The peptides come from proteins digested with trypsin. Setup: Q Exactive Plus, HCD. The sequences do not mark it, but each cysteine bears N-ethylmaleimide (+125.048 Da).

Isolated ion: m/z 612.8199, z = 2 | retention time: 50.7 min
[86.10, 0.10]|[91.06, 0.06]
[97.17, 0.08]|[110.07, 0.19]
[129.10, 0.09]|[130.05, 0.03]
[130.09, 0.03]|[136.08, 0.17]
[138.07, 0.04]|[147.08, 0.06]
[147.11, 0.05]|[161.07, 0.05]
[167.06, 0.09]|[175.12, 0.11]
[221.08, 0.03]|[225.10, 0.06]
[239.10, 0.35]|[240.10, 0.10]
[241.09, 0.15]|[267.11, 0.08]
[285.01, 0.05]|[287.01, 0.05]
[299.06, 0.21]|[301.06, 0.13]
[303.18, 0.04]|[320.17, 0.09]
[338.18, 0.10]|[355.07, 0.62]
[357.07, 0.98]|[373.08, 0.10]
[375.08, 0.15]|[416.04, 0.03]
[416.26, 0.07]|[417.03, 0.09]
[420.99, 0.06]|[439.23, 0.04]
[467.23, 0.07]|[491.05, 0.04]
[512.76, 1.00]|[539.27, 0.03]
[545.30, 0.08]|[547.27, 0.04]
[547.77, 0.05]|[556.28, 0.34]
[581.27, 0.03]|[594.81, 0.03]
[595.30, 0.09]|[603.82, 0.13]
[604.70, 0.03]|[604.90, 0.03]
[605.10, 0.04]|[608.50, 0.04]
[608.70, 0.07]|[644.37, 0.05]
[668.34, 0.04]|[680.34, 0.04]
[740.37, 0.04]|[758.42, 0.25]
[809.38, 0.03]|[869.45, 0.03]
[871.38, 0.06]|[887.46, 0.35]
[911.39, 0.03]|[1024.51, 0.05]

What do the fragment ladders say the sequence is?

Taking the precursor at m/z 612.8199 with its charge of 2+, we get a neutral mass of 1223.625 Da.

y series (read from the C-terminus; start 19.018, water plus a proton):
y1 175.12: +156.10 = R
y2 303.18: +128.06 = Q
y3 416.26: +113.08 = L/I
y4 545.30: +129.04 = E
y5 644.37: +99.07 = V
y6 758.42: +114.05 = N
y7 887.46: +129.04 = E
y8 1024.51: +137.05 = H
Final y -> MH+: 200.12 = perhaps L/I + S, or T + V (order unknown)

b ladder as read from the N-terminus, with a proton (1.007) as the base:
b? 338.18: +337.17 = residues not identified by this step
b? 467.23: +129.05 = E
b? 581.27: +114.04 = N
b? 680.34: +99.07 = V
b? 809.38: +129.04 = E
How far from the last b ion to MH+ minus water? 397.24 = residues not identified by this step

So far the sequence reads [gap 200.12]HENVELQR, with masses in place of the unread parts. L stands for leucine or isoleucine, which have the same mass.

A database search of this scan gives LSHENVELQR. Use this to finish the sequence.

200.12 Da is LS, whose residues add up to 200.116.
Peptide mass: 1223.626 Da (calculated).

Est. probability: 99%
Ions assigned:
| m/z | ion |
|---|---|
| 86.10 | imm. L/I |
| 110.07 | imm. H |
| 175.12 | y1 |
| 225.10 | int. SH |
| 267.11 | int. HE |
| 303.18 | y2 |
| 320.17 | b3-H2O |
| 338.18 | b3 |
| 416.26 | y3 |
| 439.23 | a4 |
| 467.23 | b4 |
| 512.76 | y8^2 |
| 545.30 | y4 |
| 547.27 | y9-H2O^2 |
| 556.28 | y9^2 |
| 581.27 | b5 |
| 603.82 | prec-H2O^2 |
| 644.37 | y5 |
| 680.34 | b6 |
| 758.42 | y6 |
| 809.38 | b7 |
| 869.45 | y7-H2O |
| 887.46 | y7 |
| 1024.51 | y8 |